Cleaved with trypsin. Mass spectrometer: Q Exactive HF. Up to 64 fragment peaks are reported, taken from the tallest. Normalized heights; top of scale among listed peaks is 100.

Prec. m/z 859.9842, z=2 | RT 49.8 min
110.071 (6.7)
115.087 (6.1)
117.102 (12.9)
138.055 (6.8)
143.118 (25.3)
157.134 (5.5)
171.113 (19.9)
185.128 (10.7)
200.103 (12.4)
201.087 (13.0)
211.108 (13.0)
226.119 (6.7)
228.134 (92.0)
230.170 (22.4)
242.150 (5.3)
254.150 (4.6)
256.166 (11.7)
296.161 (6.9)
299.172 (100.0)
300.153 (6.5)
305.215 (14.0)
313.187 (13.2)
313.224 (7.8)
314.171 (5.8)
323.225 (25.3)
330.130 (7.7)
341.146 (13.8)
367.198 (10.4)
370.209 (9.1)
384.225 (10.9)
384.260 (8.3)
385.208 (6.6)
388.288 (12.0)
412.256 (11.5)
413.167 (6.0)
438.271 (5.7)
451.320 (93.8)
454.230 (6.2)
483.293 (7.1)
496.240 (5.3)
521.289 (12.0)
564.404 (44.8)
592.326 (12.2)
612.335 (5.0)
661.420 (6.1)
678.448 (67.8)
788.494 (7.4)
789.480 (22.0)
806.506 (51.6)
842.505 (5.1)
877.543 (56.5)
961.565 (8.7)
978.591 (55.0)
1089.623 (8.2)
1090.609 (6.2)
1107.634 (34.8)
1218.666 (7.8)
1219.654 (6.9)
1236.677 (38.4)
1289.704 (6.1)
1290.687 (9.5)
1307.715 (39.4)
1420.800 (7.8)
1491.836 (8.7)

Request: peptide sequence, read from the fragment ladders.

The precursor has m/z 859.9842 and charge 2+, which gives a neutral mass of 1717.954 Da.

y series from the C-terminal end, starting value H2O + H+ (19.018):
y1 451.320: +432.302 = K(+304.21)
y2 564.404: +113.084 = L/I
y3 678.448: +114.044 = N
y4 806.506: +128.058 = Q
y5 877.543: +71.037 = A
y6 978.591: +101.048 = T
y7 1107.634: +129.043 = E
y8 1236.677: +129.043 = E
y9 1307.715: +71.038 = A
y10 1420.800: +113.085 = L/I
y11 1491.836: +71.036 = A
From: last y ion; to: whole peptide (MH+); difference: 227.13 = a gap that could be A + R, or L/I + N, or Q + V

Stepping through the b ions from the N-terminus, beginning from a proton (1.007):
b2 228.134: +227.127 = a gap that could be A + R, or L/I + N, or Q + V
b3 299.172: +71.038 = A
b4 412.256: +113.084 = L/I
b5 483.293: +71.037 = A
b6 612.335: +129.042 = E

Together the steps give (227.127 Da)ALAEETAQNLK(+304.21), with each open stretch written as its mass. Mass does not tell L from I, so L stands for either.

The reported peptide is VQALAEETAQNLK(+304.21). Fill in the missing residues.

227.127 Da is VQ, whose residues add up to 227.127.
Its calculated mass is 1717.954 Da, and the precursor gives 1717.954.

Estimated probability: 99%
Matched peaks:
b3 299.172
y1 451.320
b2 228.134
y3 678.448
y5 877.543
y6 978.591
y4 806.506
y2 564.404
y9 1307.715
y8 1236.677
y7 1107.634
y4-NH3 789.480
intact tag 305.215
internal-QAL 313.187
b2-NH3 211.108
internal-AE 201.087
internal-QA 200.103
internal-ALA 256.166
b4 412.256
internal-QALA 384.225
internal-AL 185.128
y9-NH3 1290.687
y11 1491.836
y6-NH3 961.565
a4 384.260
y7-H2O 1089.623
y10 1420.800
y8-H2O 1218.666
internal-AEE 330.130
y4-H2O 788.494
b5 483.293
internal-LAE-H2O 296.161
y8-NH3 1219.654
internal-ALAE 385.208
y7-NH3 1090.609
y3-NH3 661.420
y9-H2O 1289.704
internal-LAE 314.171
internal-AL-CO 157.134
b6 612.335